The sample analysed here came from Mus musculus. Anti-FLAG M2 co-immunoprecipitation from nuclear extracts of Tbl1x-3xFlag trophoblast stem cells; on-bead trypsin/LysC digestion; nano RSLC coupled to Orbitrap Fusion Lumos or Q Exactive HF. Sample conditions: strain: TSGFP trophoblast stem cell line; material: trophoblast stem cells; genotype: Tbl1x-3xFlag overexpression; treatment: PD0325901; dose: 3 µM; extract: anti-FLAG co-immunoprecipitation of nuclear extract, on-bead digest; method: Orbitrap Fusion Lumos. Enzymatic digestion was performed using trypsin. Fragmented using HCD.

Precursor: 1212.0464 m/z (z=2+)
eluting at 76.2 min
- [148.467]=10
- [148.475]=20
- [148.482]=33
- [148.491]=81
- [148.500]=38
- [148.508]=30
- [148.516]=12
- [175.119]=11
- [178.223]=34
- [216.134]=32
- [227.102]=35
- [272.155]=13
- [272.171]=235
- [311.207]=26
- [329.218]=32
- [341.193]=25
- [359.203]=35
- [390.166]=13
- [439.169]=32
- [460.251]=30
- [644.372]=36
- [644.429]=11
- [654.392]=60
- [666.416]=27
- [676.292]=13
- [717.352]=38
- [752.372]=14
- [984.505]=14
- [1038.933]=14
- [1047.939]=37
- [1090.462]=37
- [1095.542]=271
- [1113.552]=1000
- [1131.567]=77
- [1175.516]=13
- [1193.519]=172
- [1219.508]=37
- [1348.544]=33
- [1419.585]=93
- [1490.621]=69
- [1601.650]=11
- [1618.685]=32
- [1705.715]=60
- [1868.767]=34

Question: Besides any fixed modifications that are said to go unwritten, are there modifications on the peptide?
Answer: None.

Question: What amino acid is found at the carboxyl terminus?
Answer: R (arginine).

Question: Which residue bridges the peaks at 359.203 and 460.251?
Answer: Observed difference: 101.048. Matching residue: threonine (T). Residue mass: 101.048.

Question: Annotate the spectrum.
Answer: 175.119 is y(1) +R | 359.203 is y(3) +PS | 460.251 is y(4) +T | 717.352 is y(6) +QE | 1090.462 is y(9) +EED | 1219.508 is y(10) +E | 1348.544 is y(11) +E | 1419.585 is y(12) +A | 1490.621 is y(13) +A | 1618.685 is y(14) +Q | 1705.715 is y(15) +S | 1868.767 is y(16) +Y | 1047.939 is y(18)²⁺ +PE | 216.134 is b(2) +SK | 329.218 is b(3) +L | 341.193 is y(3)-H2O | 1601.650 is y(14)-NH3 | 1038.933 is y(18)-H2O²⁺ | 311.207 is b(3)-H2O | 390.166 is internal PEY | 676.292 is internal PEYSQA

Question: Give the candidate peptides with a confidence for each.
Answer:
1. SKLPEYSQAAEEEEDQETPSR: 99%

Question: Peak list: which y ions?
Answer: y1, y3, y4, y6, y9, y10, y11, y12, y13, y14, y15, y16 and y18.

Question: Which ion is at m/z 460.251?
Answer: Ion y(4) is the peak at m/z 460.251: the last 4 residues (TPSR), charge 1+.

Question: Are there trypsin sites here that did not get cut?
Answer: 1 found, after K2.